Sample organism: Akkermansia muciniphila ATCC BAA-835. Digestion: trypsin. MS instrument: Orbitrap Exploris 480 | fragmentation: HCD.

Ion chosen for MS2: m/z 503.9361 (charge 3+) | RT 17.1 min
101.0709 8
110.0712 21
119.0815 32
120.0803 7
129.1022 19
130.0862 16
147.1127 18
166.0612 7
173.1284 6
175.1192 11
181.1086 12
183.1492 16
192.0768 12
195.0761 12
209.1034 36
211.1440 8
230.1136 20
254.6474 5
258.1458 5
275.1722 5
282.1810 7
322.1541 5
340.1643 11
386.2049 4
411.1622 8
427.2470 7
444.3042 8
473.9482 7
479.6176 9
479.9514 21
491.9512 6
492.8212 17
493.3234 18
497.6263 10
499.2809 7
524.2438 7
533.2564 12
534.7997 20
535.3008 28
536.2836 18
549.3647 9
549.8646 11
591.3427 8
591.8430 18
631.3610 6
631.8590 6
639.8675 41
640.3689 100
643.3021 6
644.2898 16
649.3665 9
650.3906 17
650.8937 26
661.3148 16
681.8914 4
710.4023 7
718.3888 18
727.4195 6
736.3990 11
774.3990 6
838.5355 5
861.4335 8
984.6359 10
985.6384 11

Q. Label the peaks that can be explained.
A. [(101.0709, "imm Q"), (110.0712, "imm H"), (129.1022, "y1-H2O"), (130.0862, "y1-NH3"), (147.1127, "y1"), (258.1458, "y2-NH3"), (275.1722, "y2"), (322.1541, "b3-H2O"), (340.1643, "b3"), (386.2049, "y3-H2O"), (533.2564, "y4"), (536.2836, "b5"), (631.3610, "b6-H2O"), (643.3021, "y5-H2O"), (644.2898, "y5-NH3"), (649.3665, "b6"), (661.3148, "y5"), (718.3888, "b7-H2O"), (736.3990, "b7"), (774.3990, "y6"), (861.4335, "y7")]

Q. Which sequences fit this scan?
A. TTHPVISLQEEQK (confidence 99%)

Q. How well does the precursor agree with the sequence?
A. The error is +2.0 ppm relative to the theoretical m/z of 503.9351.

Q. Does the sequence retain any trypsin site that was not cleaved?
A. Missed sites: 0.

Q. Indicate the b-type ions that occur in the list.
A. b3, b5, b6 and b7.

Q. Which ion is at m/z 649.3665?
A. The peak at m/z 649.3665 is the ion b6, which here means the first 6 residues (TTHPVI), charge 1+.